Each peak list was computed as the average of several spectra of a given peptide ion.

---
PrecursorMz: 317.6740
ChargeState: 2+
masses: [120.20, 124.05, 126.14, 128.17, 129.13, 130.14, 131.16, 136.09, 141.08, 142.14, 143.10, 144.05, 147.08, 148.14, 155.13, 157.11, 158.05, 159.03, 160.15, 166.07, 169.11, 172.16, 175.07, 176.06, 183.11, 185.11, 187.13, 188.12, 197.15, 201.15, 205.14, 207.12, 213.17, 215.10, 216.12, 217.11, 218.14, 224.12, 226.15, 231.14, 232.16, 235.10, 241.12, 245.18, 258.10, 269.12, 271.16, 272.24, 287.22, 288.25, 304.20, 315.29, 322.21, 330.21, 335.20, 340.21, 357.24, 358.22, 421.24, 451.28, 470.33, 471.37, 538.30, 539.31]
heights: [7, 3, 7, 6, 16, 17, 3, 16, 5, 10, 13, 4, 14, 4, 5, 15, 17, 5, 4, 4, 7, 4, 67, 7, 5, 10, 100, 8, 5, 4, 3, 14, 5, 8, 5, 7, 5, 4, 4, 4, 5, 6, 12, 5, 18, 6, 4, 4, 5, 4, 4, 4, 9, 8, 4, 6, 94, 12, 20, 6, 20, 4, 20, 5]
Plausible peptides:
- LTAAATS	0.70
Fragment annotation:
a2	187.13
b2-18	197.15
y2	207.12
b2	215.10
a3	258.10
b4	357.24
b4 iso1	358.22

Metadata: The sample derives from Zea mays. Note that fragmentation was by HCD. Low-resolution MS/MS; allow 0.5 m/z on fragment masses.